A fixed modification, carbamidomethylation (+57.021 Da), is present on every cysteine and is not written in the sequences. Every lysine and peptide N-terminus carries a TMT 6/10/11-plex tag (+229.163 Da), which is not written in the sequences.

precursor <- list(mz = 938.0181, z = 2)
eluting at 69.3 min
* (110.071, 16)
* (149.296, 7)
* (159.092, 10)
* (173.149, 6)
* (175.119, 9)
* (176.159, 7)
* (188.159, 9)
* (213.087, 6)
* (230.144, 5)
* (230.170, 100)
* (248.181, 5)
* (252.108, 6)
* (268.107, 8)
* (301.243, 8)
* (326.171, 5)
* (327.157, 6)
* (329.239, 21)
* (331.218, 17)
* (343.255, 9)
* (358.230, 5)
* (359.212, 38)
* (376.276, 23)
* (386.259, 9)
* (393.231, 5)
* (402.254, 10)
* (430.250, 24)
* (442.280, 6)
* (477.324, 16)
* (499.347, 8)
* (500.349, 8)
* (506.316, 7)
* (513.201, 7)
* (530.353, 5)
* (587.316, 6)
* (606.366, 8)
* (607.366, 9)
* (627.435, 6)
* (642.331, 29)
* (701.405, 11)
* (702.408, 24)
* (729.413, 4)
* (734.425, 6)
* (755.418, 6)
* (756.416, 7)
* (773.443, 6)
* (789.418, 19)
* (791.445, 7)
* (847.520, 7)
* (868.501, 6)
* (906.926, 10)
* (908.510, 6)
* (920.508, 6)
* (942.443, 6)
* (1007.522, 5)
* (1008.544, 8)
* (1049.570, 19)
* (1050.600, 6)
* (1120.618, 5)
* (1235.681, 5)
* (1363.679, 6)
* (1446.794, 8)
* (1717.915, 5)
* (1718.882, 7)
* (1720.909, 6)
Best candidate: EAPDILCLQETK
Confidence in the match: 99%
Other contenders: none found
Modifications: only the fixed ones | Molecular formula: C76[13C]8H141N17[15N]2O26S | Error: -0.5 ppm | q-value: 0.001 | Neutral mass: 1874.022 Da | Cleavage: one end was not made by the enzyme | Residues the ladder does not order: P3-D4
Ion assignments:
* 376.276 = y1
* 477.324 = y2
* 606.366 = y3
* 734.425 = y4
* 847.520 = y5
* 1120.618 = y7
* 359.212 = b1
* 430.250 = b2
* 642.331 = b4
* 755.418 = b5
* 868.501 = b6
* 331.218 = a1
* 402.254 = a2
* 326.171 = internal PDI
* 230.170 = tag ion

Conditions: Organisms in this study: Homo sapiens and Mus musculus. Sample details: method: TMT isobaric labelling, high pH reversed-phase fractionation, nanoLC-MS/MS DDA; fraction: fraction 10. Proteins were proteolysed with trypsin. Fragmentation was carried out by HCD.